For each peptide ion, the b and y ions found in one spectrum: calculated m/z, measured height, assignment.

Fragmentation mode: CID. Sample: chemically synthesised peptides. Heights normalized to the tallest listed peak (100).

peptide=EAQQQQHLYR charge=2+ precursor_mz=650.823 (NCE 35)
mz 201.087 intens 5 b2
mz 329.146 intens 13 b3
mz 338.182 intens 84 y2
mz 358.696 intens 9 y5^2
mz 425.694 intens 3 b7^2
mz 451.266 intens 69 y3
mz 482.236 intens 7 b8^2
mz 550.783 intens 35 y8^2
mz 585.263 intens 40 b5
mz 586.302 intens 48 y9^2
mz 588.325 intens 100 y4
mz 713.321 intens 16 b6
mz 716.384 intens 74 y5
mz 844.442 intens 71 y6
mz 850.380 intens 23 b7
mz 963.464 intens 41 b8
mz 972.501 intens 53 y7
mz 1100.560 intens 11 y8
mz 1126.528 intens 38 b9
mz 1171.597 intens 3 y9

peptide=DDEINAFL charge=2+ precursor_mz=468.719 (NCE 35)
mz 132.102 intens 2 y1
mz 231.061 intens 13 b2
mz 279.170 intens 33 y2
mz 350.207 intens 10 y3
mz 360.104 intens 9 b3
mz 464.250 intens 2 y4
mz 473.188 intens 1 b4
mz 577.334 intens 10 y5
mz 658.268 intens 27 b6
mz 706.377 intens 9 y6
mz 805.336 intens 100 b7
mz 821.404 intens 5 y7

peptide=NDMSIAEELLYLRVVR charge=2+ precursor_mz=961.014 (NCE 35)
mz 274.187 intens 1 y2
mz 361.118 intens 1 b3
mz 373.256 intens 2 y3
mz 448.150 intens 1 b4
mz 516.340 intens 3 y8^2
mz 529.357 intens 1 y4
mz 561.234 intens 1 b5
mz 580.861 intens 6 y9^2
mz 632.271 intens 1 b6
mz 642.441 intens 1 y5
mz 645.382 intens 1 y10^2
mz 680.901 intens 2 y11^2
mz 737.443 intens 2 y12^2
mz 761.313 intens 1 b7
mz 780.959 intens 4 y13^2
mz 805.504 intens 2 y6
mz 824.424 intens 1 b14^2
mz 846.479 intens 100 y14^2
mz 890.356 intens 1 b8
mz 903.993 intens 2 y15^2
mz 918.588 intens 4 y7
mz 1003.440 intens 1 b9
mz 1031.672 intens 5 y8
mz 1116.524 intens 1 b10
mz 1160.715 intens 2 y9
mz 1279.588 intens 1 b11
mz 1289.758 intens 1 y10
mz 1360.795 intens 1 y11
mz 1392.672 intens 1 b12
mz 1473.879 intens 1 y12
mz 1548.773 intens 1 b13
mz 1560.911 intens 1 y13
mz 1647.841 intens 1 b14
mz 1691.951 intens 1 y14
mz 1746.909 intens 7 b15

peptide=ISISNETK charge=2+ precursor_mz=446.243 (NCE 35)
mz 147.113 intens 4 y1
mz 201.123 intens 30 b2
mz 246.127 intens 1 y4^2
mz 248.160 intens 10 y2
mz 314.207 intens 2 b3
mz 346.185 intens 12 y6^2
mz 377.203 intens 2 y3
mz 389.701 intens 4 y7^2
mz 401.239 intens 3 b4
mz 491.246 intens 7 y4
mz 515.282 intens 1 b5
mz 578.278 intens 40 y5
mz 644.325 intens 3 b6
mz 691.362 intens 100 y6
mz 745.373 intens 4 b7
mz 778.394 intens 37 y7

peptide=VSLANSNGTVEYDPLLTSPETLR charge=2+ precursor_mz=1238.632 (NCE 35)
mz 371.229 intens 1 b4
mz 389.251 intens 2 y3
mz 485.272 intens 1 b5
mz 518.293 intens 1 y4
mz 572.304 intens 1 b6
mz 615.346 intens 20 y5
mz 621.340 intens 1 y11^2
mz 686.347 intens 2 b7
mz 702.378 intens 36 y6
mz 702.872 intens 36 y12^2
mz 743.368 intens 1 b8
mz 767.393 intens 1 y13^2
mz 803.426 intens 43 y7
mz 816.928 intens 1 y14^2
mz 844.416 intens 2 b9
mz 867.451 intens 1 y15^2
mz 895.962 intens 1 y16^2
mz 916.510 intens 25 y8
mz 943.484 intens 6 b10
mz 952.984 intens 1 y17^2
mz 996.500 intens 1 y18^2
mz 1029.594 intens 2 y9
mz 1072.527 intens 5 b11
mz 1089.040 intens 2 y20^2
mz 1126.647 intens 100 y10
mz 1241.674 intens 3 y11
mz 1350.617 intens 24 b13
mz 1404.737 intens 27 y12
mz 1533.780 intens 48 y13
mz 1560.754 intens 7 b15
mz 1632.848 intens 15 y14
mz 1673.838 intens 10 b16
mz 1733.896 intens 4 y15
mz 1774.886 intens 8 b17
mz 1790.917 intens 9 y16
mz 1861.918 intens 5 b18
mz 1904.960 intens 4 y17
mz 1991.992 intens 3 y18

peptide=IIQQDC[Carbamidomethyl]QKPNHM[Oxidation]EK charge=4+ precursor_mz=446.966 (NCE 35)
mz 147.113 intens 1 y1
mz 212.099 intens 1 y3^2
mz 225.436 intens 1 y5^3
mz 227.175 intens 10 b2
mz 276.155 intens 1 y2
mz 280.628 intens 1 y4^2
mz 300.485 intens 1 y7^3
mz 337.650 intens 1 y5^2
mz 343.171 intens 1 y8^3
mz 355.234 intens 2 b3
mz 386.176 intens 2 y6^2
mz 396.515 intens 2 y9^3
mz 423.191 intens 1 y3
mz 434.857 intens 2 y10^3
mz 477.543 intens 7 y11^3
mz 483.293 intens 1 b4
mz 503.903 intens 1 b12^3
mz 507.755 intens 1 b8^2
mz 520.229 intens 100 y12^3
mz 546.917 intens 1 b13^3
mz 557.924 intens 29 y13^3
mz 560.250 intens 1 y4
mz 594.268 intens 2 y9^2
mz 598.320 intens 1 b5
mz 613.303 intens 1 b10^2
mz 651.782 intens 2 y10^2
mz 674.293 intens 1 y5
mz 681.833 intens 1 b11^2
mz 715.811 intens 3 y11^2
mz 755.350 intens 1 b12^2
mz 758.350 intens 1 b6
mz 771.345 intens 1 y6
mz 779.840 intens 1 y12^2
mz 899.440 intens 1 y7
mz 1014.504 intens 1 b8

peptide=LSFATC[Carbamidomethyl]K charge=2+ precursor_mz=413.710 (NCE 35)
mz 147.113 intens 1 y1
mz 201.123 intens 33 b2
mz 240.118 intens 1 y4^2
mz 307.143 intens 2 y2
mz 313.652 intens 20 y5^2
mz 348.192 intens 3 b3
mz 357.168 intens 1 y6^2
mz 408.191 intens 10 y3
mz 419.229 intens 1 b4
mz 479.228 intens 23 y4
mz 520.277 intens 2 b5
mz 626.297 intens 100 y5
mz 680.307 intens 1 b6
mz 713.329 intens 20 y6

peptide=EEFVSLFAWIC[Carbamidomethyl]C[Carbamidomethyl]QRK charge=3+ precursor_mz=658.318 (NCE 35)
mz 216.140 intens 1 y3^2
mz 259.092 intens 1 b2
mz 296.155 intens 1 y4^2
mz 376.171 intens 1 y5^2
mz 406.161 intens 1 b3
mz 431.272 intens 1 y3
mz 432.713 intens 1 y6^2
mz 505.229 intens 1 b4
mz 525.752 intens 1 y7^2
mz 561.271 intens 5 y8^2
mz 591.303 intens 1 y4
mz 592.261 intens 1 b5
mz 634.805 intens 16 y9^2
mz 691.347 intens 15 y10^2
mz 705.345 intens 1 b6
mz 734.863 intens 100 y11^2
mz 751.334 intens 1 y5
mz 784.397 intens 13 y12^2
mz 852.414 intens 1 b7
mz 857.931 intens 12 y13^2
mz 864.418 intens 1 y6
mz 913.921 intens 1 b14^2
mz 922.453 intens 1 y14^2
mz 923.451 intens 1 b8
mz 1050.497 intens 1 y7
mz 1109.530 intens 1 b9
mz 1121.534 intens 1 y8
mz 1222.614 intens 1 b10
mz 1268.603 intens 1 y9
mz 1382.645 intens 1 b11
mz 1714.856 intens 1 y13

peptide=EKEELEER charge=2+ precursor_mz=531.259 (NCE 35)
mz 175.119 intens 99 y1
mz 258.145 intens 35 b2
mz 258.619 intens 35 b4^2
mz 304.162 intens 100 y2
mz 315.161 intens 11 b5^2
mz 338.169 intens 10 y5^2
mz 387.187 intens 60 b3
mz 433.204 intens 53 y3
mz 444.203 intens 25 b7^2
mz 466.738 intens 90 y7^2
mz 516.230 intens 65 b4
mz 546.288 intens 39 y4
mz 675.331 intens 92 y5
mz 758.357 intens 41 b6
mz 804.373 intens 87 y6
mz 887.399 intens 82 b7
mz 932.468 intens 43 y7

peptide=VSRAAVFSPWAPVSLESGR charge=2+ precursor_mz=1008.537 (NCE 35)
mz 319.172 intens 26 y3
mz 343.209 intens 13 b3
mz 414.246 intens 3 b4
mz 448.215 intens 6 y4
mz 458.248 intens 2 y9^2
mz 458.256 intens 2 b9^2
mz 485.283 intens 10 b5
mz 551.288 intens 5 y10^2
mz 551.296 intens 5 b10^2
mz 561.299 intens 7 y5
mz 584.352 intens 15 b6
mz 635.341 intens 2 b12^2
mz 643.330 intens 4 y12^2
mz 648.331 intens 17 y6
mz 684.875 intens 5 b13^2
mz 728.391 intens 3 b14^2
mz 731.420 intens 22 b7
mz 747.400 intens 4 y7
mz 766.399 intens 8 y14^2
mz 818.452 intens 36 b8
mz 837.436 intens 3 y16^2
mz 844.452 intens 68 y8
mz 849.454 intens 2 b16^2
mz 915.487 intens 43 y17^2
mz 915.489 intens 43 y9
mz 915.505 intens 43 b9
mz 921.481 intens 11 b18^2
mz 959.003 intens 14 y18^2
mz 1101.569 intens 26 y10
mz 1101.584 intens 26 b10
mz 1172.621 intens 68 b11
mz 1198.621 intens 100 y11
mz 1269.674 intens 7 b12
mz 1285.654 intens 54 y12
mz 1368.742 intens 19 b13
mz 1432.722 intens 47 y13
mz 1455.774 intens 4 b14
mz 1531.790 intens 18 y14
mz 1568.858 intens 6 b15
mz 1602.828 intens 11 y15
mz 1673.865 intens 16 y16
mz 1697.901 intens 38 b16
mz 1784.933 intens 1 b17
mz 1829.966 intens 1 y17
mz 1841.954 intens 8 b18

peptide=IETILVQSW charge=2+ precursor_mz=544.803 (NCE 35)
mz 205.097 intens 6 y1
mz 243.134 intens 1 b2
mz 292.129 intens 4 y2
mz 344.182 intens 1 b3
mz 420.188 intens 79 y3
mz 457.266 intens 4 b4
mz 519.256 intens 12 y4
mz 570.350 intens 12 b5
mz 632.340 intens 6 y5
mz 669.418 intens 100 b6
mz 745.424 intens 1 y6
mz 797.477 intens 4 b7
mz 846.472 intens 1 y7
mz 884.509 intens 5 b8
mz 975.515 intens 1 y8

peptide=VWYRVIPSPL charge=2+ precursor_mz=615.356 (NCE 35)
mz 229.155 intens 27 y2
mz 286.155 intens 2 b2
mz 316.187 intens 3 y3
mz 391.250 intens 1 y7^2
mz 409.240 intens 1 b6^2
mz 413.239 intens 69 y4
mz 449.218 intens 1 b3
mz 457.766 intens 1 b7^2
mz 501.282 intens 1 b8^2
mz 526.324 intens 4 y5
mz 549.808 intens 3 b9^2
mz 565.821 intens 1 y9^2
mz 625.392 intens 1 y6
mz 704.388 intens 3 b5
mz 781.493 intens 1 y7
mz 817.472 intens 100 b6
mz 914.525 intens 2 b7
mz 944.556 intens 6 y8
mz 1001.557 intens 16 b8
mz 1130.636 intens 1 y9

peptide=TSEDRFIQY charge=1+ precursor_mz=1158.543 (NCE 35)
mz 423.224 intens 1 y3
mz 433.157 intens 1 b4
mz 570.292 intens 1 y4
mz 589.258 intens 13 b5
mz 726.393 intens 100 y5
mz 736.326 intens 6 b6
mz 841.420 intens 74 y6
mz 849.410 intens 8 b7
mz 970.463 intens 4 y7
mz 977.469 intens 34 b8
mz 1057.495 intens 3 y8

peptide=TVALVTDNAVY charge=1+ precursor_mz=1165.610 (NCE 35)
mz 352.187 intens 1 y3
mz 385.245 intens 2 b4
mz 466.230 intens 9 y4
mz 484.313 intens 7 b5
mz 581.257 intens 1 y5
mz 585.361 intens 3 b6
mz 682.304 intens 9 y6
mz 700.388 intens 5 b7
mz 781.373 intens 3 y7
mz 814.430 intens 6 b8
mz 885.468 intens 82 b9
mz 894.457 intens 4 y8
mz 965.494 intens 4 y9
mz 984.536 intens 100 b10
mz 1064.562 intens 1 y10